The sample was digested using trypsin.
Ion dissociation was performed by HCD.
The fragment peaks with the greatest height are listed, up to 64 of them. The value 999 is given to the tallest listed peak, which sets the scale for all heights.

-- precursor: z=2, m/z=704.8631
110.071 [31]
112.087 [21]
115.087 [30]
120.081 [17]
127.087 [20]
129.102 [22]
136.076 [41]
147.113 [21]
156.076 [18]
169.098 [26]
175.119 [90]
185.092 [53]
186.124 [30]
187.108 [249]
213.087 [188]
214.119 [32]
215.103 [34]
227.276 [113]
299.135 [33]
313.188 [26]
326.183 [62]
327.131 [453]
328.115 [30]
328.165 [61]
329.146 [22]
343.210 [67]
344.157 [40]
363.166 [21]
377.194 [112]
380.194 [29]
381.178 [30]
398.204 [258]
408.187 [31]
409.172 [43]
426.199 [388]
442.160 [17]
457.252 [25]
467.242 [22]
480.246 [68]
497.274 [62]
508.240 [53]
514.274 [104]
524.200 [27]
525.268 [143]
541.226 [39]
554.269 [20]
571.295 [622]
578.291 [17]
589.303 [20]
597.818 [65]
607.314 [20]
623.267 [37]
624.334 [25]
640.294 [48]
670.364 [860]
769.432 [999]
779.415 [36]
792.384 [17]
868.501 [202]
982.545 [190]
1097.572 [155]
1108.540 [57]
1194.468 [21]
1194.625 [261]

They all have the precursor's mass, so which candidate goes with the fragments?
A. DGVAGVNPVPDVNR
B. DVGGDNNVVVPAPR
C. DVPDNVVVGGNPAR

Answer: C

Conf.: very strong
Explained peaks:
| m/z | ion |
|---|---|
| 112.087 | imm(R-NH3) |
| 169.098 | PA internal |
| 175.119 | y1 |
| 185.092 | PD-CO internal |
| 186.124 | NV-CO internal |
| 187.108 | a2 |
| 213.087 | PD internal |
| 214.119 | NV internal |
| 215.103 | b2 |
| 313.188 | NVV internal |
| 326.183 | y3-NH3 |
| 327.131 | PDN internal |
| 328.165 | VGGN internal |
| 329.146 | DNV internal |
| 343.210 | y3 |
| 409.172 | b4-H2O |
| 426.199 | VPDN internal |
| 457.252 | y4 |
| 514.274 | y5 |
| 524.200 | b5-NH3 |
| 525.268 | PDNVV internal |
| 541.226 | b5 |
| 554.269 | y6-NH3 |
| 571.295 | y6 |
| 589.303 | y12-NH3++ |
| 597.818 | y12++ |
| 623.267 | b6-NH3 |
| 624.334 | PDNVVV internal |
| 640.294 | b6 |
| 670.364 | y7 |
| 769.432 | y8 |
| 868.501 | y9 |
| 982.545 | y10 |
| 1097.572 | y11 |
| 1194.625 | y12 |